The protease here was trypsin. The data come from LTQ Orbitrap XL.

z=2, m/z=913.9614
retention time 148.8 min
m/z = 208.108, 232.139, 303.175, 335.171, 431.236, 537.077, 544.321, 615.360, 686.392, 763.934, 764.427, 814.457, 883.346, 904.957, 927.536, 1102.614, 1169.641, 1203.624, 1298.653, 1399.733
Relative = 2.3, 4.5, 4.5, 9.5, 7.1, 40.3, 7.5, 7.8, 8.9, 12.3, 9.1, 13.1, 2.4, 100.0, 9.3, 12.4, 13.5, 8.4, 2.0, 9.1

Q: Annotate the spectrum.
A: 232.139 (y2), 303.175 (y3), 431.236 (y4), 544.321 (y5), 615.360 (y6), 686.392 (y7), 814.457 (y8), 927.536 (y9), 1169.641 (y11), 1399.733 (y13), 208.108 (b2-18), 883.346 (b8-17), 904.957 (precursor-18^2+)

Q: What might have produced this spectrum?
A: QPAMTENQLQAALQAGR
Confidence in the match: 0.99

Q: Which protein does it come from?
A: Nicotinate-nucleotide--dimethylbenzimidazole phosphoribosyltransferase (cobT, Q88M95), residues 140 to 156.